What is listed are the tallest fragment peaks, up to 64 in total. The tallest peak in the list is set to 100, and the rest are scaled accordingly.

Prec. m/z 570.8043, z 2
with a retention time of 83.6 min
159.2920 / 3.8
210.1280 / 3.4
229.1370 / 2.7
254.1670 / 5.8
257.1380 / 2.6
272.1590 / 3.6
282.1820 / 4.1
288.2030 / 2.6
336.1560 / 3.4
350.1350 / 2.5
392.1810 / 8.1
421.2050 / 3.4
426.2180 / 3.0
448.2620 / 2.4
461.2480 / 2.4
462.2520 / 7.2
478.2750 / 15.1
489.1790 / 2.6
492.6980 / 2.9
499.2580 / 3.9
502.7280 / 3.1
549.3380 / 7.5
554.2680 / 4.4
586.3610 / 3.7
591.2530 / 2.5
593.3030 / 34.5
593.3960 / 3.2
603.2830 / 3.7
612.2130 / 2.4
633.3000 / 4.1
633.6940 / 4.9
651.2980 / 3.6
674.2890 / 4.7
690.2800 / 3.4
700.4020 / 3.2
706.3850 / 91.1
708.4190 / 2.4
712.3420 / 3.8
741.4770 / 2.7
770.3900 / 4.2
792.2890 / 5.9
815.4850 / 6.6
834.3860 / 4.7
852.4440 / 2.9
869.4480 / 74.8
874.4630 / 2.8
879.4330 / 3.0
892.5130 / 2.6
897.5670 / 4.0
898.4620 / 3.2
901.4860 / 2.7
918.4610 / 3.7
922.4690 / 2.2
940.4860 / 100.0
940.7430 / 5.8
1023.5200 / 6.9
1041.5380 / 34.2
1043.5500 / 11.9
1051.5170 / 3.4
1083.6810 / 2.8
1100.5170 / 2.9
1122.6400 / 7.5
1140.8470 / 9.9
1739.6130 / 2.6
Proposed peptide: VTAYLDW(+3.99)IR (very likely, 90%)
Chemical formula: C53H81N13O15
Monoisotopic mass: 1139.5975 Da
Mass error: -3.0 ppm
Measured neutral mass: 1139.594 Da
Stretches of unproven order: I8-R9
Explained peaks:
b3 272.16
y2 288.20
int. TAY 336.16
int. YLD 392.18
y6-H2O++ 426.22
y3-NH3 461.25
y3 478.28
y4 593.30
y5 706.39
y6 869.45
y7-H2O 922.47
y7 940.49
y8-H2O 1023.52
y8 1041.54

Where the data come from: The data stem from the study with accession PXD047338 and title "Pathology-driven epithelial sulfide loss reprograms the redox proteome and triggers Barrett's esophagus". Sample from Homo sapiens. Sample details: material: esophageal biopsy. Proteins were cut into peptides with trypsin. The instrument in this experiment was timsTOF Pro 2.